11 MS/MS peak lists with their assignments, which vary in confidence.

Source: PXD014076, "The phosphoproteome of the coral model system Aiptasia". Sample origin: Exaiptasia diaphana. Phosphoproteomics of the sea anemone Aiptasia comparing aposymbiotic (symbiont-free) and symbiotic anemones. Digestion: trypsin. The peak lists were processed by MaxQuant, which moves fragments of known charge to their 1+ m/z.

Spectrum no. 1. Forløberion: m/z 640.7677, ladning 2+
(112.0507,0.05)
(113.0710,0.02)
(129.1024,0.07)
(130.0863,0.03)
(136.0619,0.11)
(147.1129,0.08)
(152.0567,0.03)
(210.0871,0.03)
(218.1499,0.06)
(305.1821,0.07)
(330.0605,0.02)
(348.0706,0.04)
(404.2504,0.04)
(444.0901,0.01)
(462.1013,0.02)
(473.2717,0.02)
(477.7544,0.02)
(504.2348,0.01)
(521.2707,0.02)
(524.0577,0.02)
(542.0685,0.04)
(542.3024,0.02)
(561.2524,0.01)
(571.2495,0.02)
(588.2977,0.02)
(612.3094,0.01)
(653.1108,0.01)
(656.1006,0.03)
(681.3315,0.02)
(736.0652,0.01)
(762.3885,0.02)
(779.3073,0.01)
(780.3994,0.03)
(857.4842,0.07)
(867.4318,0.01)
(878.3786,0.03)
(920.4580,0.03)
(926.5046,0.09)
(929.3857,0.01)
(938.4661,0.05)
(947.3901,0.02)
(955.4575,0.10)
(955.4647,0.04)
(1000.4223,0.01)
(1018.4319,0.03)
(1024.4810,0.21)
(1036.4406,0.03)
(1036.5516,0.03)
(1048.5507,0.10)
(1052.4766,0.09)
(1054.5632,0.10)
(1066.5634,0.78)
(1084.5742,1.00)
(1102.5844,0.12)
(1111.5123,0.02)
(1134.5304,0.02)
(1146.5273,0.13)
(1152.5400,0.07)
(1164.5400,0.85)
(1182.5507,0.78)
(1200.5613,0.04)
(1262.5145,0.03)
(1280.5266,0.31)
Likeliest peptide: ASS(+79.97)LRDS(+79.97)VSAK [0.80]; AS(+79.97)SLRDS(+79.97)VSAK [0.10]
The fragments leave the site open.
Identified fragments under the best match: precursor 1280.5266, y9-H3PO4 1024.4810, y8 955.4575, y1 147.1129, y3 305.1821, y1-H2O 129.1024, y8-H3PO4 857.4842, y2 218.1499, y4 404.2504, b8-H3PO4 878.3786, b10-H3PO4 1036.4406, y1-NH3 130.0863, y5-H3PO4 473.2717, y10-H3PO4 1111.5123, y6-H3PO4 588.2977, y5 571.2495, b6-H3PO4 612.3094, b7-H3PO4 779.3073

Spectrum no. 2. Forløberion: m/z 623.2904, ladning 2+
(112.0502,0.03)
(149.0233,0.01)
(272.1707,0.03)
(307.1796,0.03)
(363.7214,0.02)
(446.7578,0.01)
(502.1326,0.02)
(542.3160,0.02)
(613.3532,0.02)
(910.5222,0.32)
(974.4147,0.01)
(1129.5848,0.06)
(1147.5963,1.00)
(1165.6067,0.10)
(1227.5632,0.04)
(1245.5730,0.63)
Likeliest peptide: (-17.03)-QGS(+79.97)PSLAGGRPR [0.70]; (-17.03)-QGSPS(+79.97)LAGGRPR [0.15]
The fragments leave the site open.
Identified fragments under the best match: precursor 1245.5730, y9 910.5222, y2 272.1707, y6^2+ 307.1796, y7^2+ 363.7214, y5 542.3160, y6 613.3532, b5-H2O 502.1326, b10 974.4147, y9-H2O^2+ 446.7578

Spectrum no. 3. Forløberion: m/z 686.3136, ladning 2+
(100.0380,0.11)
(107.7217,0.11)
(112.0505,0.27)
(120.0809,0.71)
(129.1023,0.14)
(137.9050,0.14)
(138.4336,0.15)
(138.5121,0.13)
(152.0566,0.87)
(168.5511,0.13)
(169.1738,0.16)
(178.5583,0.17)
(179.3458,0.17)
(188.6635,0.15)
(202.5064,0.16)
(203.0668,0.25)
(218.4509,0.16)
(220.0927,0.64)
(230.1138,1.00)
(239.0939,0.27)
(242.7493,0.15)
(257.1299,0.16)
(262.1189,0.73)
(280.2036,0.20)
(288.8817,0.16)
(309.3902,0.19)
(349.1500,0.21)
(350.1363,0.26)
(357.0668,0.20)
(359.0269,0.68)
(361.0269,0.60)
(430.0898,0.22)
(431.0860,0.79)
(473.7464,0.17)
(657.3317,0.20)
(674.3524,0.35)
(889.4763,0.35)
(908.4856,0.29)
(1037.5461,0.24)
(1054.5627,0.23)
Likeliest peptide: TQLS(+79.97)STPPIFNS [0.40]; TQLSST(+79.97)PPIFNS [0.30]; TQLSS(+79.97)TPPIFNS [0.20]
The fragments leave the site open.
Identified fragments under the best match: b2 230.1138, F immonium 120.0809, y2 220.0927, y6 674.3524, y3-NH3 350.1363, y2-NH3 203.0668, b10-H3PO4 1054.5627, y3-H2O 349.1500, y6-NH3 657.3317

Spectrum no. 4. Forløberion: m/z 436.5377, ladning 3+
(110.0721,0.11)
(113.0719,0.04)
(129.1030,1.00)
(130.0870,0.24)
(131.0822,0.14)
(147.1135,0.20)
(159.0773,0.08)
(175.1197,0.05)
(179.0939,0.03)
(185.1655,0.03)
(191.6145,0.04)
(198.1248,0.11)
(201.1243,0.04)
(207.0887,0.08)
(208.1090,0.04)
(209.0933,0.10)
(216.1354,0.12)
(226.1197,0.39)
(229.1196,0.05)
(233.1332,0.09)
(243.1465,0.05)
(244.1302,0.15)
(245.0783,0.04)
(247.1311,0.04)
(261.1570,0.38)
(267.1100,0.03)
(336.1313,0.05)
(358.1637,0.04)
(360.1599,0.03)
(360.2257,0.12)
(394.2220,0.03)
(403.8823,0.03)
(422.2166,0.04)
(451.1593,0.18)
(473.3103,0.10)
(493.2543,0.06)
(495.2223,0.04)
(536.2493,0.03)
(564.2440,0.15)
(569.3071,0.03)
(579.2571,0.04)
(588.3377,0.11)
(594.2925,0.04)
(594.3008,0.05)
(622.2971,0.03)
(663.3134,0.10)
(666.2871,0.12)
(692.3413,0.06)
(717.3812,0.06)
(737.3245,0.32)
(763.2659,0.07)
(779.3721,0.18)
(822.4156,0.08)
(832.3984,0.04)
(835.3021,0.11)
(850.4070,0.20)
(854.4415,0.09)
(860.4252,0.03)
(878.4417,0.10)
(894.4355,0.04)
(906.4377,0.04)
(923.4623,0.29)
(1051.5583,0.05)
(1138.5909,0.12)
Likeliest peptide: ASKS(+79.97)HEDLVNK [0.98]
Identified fragments: y1-H2O 129.1030, y2 261.1570, b7-H3PO4 737.3245, y8-H3PO4 923.4623, y1-NH3 130.0870, y1 147.1135, b8-H3PO4 850.4070, y2-NH3 244.1302, y2^2+ 131.0822, internal SK 216.1354, y3 360.2257, y10-H3PO4 1138.5909, internal SK-H2O 198.1248, y5 588.3377, H immonium 110.0721, b7 835.3021, y4 473.3103, y7 854.4415, b2 159.0773, b5-H3PO4 493.2543, y6 717.3812, internal DL 229.1196, y9-H3PO4 1051.5583, y2-H2O 243.1465, internal DL-CO 201.1243, b5-H3PO4^2+ 247.1311, internal HEDL 495.2223, internal ED 245.0783, internal EDL 358.1637, precursor-H3PO4^3+ 403.8823, internal HE 267.1100, b6-H3PO4 622.2971

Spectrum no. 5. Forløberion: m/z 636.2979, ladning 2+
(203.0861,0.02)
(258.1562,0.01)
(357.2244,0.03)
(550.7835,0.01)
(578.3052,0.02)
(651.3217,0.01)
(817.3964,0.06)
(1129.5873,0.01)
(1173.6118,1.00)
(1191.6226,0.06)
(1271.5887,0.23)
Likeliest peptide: TRVPS(+79.97)AGGQYR [0.90]
Identified fragments: precursor 1271.5887, y8-H3PO4 817.3964, b3 357.2244, b2 258.1562, y6 651.3217

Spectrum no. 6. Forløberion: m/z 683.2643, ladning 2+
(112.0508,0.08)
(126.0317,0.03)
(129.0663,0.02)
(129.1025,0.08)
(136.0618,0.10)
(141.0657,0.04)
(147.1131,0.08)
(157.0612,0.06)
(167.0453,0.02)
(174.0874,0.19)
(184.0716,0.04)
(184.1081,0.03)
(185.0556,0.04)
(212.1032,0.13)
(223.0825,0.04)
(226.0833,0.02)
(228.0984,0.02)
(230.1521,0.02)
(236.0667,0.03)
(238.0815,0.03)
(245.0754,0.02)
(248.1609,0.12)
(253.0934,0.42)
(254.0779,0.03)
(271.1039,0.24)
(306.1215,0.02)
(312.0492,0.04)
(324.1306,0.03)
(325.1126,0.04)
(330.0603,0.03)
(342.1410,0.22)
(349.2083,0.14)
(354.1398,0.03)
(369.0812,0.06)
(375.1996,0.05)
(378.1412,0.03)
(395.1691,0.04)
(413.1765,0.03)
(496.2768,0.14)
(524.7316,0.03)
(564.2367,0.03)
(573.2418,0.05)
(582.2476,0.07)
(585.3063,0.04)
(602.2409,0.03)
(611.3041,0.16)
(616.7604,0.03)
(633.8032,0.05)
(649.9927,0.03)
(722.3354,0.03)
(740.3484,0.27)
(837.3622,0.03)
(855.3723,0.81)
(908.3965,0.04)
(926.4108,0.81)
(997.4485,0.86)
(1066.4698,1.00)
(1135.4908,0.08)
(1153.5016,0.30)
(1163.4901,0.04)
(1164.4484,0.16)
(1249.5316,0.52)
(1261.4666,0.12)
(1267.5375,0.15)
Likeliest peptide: NSS(+79.97)AADEDFTTK [0.98]
Identified fragments: y10-H3PO4 1066.4698, y9 997.4485, y7 855.3723, y8 926.4108, y11-H3PO4 1153.5016, y6 740.3484, b3-H3PO4 271.1039, b4-H3PO4 342.1410, a2 174.0874, y10 1164.4484, y5 611.3041, y3 349.2083, y4 496.2768, y2 248.1609, y1 147.1131, y1-H2O 129.1025, b3 369.0812, y8-H2O 908.3965, b2-H2O 184.0716, b2-NH3 185.0556, b5-H3PO4 413.1765, y6-H2O 722.3354, y7-H2O 837.3622, y2-H2O 230.1521, internal DE 245.0754

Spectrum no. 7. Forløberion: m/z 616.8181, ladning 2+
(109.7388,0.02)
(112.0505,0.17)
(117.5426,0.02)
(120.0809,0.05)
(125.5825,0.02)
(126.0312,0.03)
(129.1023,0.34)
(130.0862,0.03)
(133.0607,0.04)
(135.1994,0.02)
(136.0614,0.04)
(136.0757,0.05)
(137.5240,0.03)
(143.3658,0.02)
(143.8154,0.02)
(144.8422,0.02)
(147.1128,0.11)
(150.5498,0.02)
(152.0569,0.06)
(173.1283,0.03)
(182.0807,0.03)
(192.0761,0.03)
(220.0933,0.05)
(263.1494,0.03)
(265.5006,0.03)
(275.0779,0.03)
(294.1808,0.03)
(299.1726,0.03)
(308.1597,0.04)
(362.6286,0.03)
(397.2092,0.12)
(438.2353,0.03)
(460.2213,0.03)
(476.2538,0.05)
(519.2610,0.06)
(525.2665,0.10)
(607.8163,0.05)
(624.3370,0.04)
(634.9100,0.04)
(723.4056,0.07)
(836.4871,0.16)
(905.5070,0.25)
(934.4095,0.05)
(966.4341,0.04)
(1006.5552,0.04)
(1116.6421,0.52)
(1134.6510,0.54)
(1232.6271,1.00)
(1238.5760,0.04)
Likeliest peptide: KTS(+79.97)LVVSGSFK [0.95]
Identified fragments: precursor 1232.6271, y1-H2O 129.1023, y9-H3PO4 905.5070, y8 836.4871, y1 147.1128, y5 525.2665, y7 723.4056, precursor-H2O^2+ 607.8163, F immonium 120.0809, y6 624.3370, y10-H3PO4 1006.5552, y4 438.2353, y2 294.1808, b3-H3PO4 299.1726, y1-NH3 130.0862

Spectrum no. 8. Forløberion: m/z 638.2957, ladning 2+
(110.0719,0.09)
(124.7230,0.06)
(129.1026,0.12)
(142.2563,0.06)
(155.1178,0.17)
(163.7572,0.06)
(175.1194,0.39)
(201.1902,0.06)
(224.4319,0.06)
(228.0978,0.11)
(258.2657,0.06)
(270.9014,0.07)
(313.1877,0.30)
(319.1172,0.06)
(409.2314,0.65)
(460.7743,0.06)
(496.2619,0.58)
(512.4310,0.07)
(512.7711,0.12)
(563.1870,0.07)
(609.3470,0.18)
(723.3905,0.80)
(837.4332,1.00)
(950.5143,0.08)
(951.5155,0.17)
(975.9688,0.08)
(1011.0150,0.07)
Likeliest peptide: S(+79.97)ASLNNLSPHR [0.65]; SAS(+79.97)LNNLSPHR [0.35]
The fragments leave the site open.
Identified fragments under the best match: y7 837.4332, y6 723.3905, y3 409.2314, y4 496.2619, y1 175.1194, y5 609.3470, b3-H3PO4 228.0978, H immonium 110.0719, y8 950.5143

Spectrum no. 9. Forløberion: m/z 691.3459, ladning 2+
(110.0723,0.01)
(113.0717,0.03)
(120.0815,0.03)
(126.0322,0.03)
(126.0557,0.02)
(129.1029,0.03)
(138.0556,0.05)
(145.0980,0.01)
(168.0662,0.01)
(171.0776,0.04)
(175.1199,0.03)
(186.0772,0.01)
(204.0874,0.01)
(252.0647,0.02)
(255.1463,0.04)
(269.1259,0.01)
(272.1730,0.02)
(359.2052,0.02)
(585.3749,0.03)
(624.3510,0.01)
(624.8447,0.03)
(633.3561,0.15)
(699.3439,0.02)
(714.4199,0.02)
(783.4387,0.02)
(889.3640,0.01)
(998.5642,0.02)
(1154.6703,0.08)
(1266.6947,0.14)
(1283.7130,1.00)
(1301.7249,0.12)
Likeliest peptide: ERSKS(+79.97)EILSPR [0.55]; ERS(+79.97)KSEILSPR [0.35]
The fragments leave the site open.
Identified fragments under the best match: y10-H3PO4 1154.6703, y2-NH3 255.1463, y1 175.1199, y5 585.3749, y3 359.2052, y9-H3PO4 998.5642, y6 714.4199, y2 272.1730, y7-H3PO4 783.4387, b6-H3PO4 699.3439, b2-NH3 269.1259

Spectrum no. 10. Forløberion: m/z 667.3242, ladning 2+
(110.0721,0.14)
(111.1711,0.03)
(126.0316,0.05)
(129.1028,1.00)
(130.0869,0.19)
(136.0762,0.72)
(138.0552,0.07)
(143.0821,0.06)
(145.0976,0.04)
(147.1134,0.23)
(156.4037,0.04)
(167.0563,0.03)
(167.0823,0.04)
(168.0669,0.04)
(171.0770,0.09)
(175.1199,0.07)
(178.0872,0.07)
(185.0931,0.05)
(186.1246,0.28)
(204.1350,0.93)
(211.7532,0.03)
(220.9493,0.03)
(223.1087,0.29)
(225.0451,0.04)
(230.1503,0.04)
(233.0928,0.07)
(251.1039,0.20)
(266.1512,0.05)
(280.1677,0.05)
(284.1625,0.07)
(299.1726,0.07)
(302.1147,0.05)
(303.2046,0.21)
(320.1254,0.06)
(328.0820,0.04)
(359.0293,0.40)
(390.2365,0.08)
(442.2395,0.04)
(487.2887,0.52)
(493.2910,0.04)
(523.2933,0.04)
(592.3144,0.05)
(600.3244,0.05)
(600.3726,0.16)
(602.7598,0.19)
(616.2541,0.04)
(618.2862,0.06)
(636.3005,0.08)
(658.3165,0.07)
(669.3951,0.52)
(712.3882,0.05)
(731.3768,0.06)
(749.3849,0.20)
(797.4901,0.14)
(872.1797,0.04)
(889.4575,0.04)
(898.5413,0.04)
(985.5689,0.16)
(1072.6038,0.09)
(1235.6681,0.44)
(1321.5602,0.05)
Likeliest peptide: YSSTKS(+79.97)LPSVGK [0.99]
Identified fragments: y1-H2O 129.1028, y2 204.1350, Y immonium 136.0762, y5 487.2887, y7-H3PO4 669.3951, a2 223.1087, y2-H2O 186.1246, y1 147.1134, y3 303.2046, b7-H3PO4 749.3849, b2 251.1039, y1-NH3 130.0869, y10-H3PO4 985.5689, y6 600.3726, y8-H3PO4 797.4901, y11-H3PO4 1072.6038, y4 390.2365, b6-H3PO4 636.3005, b2-H2O 233.0928, internal PSV 284.1625, precursor-H2O^2+ 658.3165, b3-H2O 320.1254, internal PS 185.0931, internal PSV-H2O 266.1512, y9-H3PO4 898.5413, y10-H3PO4^2+ 493.2910, internal TK 230.1503, internal PS-H2O 167.0823

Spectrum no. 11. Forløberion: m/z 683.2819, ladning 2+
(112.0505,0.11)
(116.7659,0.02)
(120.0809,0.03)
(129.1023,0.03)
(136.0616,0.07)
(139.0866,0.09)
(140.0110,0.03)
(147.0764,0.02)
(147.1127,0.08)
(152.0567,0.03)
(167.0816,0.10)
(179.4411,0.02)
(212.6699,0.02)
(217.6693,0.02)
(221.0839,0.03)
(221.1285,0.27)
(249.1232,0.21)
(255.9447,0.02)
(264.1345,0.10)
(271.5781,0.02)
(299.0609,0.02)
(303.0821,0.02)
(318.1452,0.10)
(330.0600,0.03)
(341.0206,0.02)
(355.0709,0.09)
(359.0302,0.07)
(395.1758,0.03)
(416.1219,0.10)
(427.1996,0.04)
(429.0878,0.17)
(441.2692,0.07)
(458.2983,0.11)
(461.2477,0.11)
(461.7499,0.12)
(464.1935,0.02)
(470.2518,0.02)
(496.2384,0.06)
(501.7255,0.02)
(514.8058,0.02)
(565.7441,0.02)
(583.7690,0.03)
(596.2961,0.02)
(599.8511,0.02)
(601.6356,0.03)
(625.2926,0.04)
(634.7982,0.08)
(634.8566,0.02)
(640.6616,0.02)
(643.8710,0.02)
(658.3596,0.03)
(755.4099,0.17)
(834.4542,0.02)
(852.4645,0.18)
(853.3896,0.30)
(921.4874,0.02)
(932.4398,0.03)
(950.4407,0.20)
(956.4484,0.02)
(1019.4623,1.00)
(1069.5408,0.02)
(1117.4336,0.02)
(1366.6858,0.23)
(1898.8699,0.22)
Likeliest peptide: TFS(+79.97)PPMS(+79.97)PTLK [0.99]
Identified fragments: y9-H3PO4 1019.4623, y7 853.3896, a2 221.1285, b2 249.1232, y8 950.4407, y8-H3PO4 852.4645, y7-H3PO4 755.4099, y4 458.2983, b3-H3PO4 318.1452, b3 416.1219, y1 147.1127, y4-NH3 441.2692, y7^2+ 427.1996, y5 625.2926, y10-H3PO4^2+ 583.7690, y8-H2O 932.4398, y1-H2O 129.1023, y6-H3PO4 658.3596, F immonium 120.0809, y9 1117.4336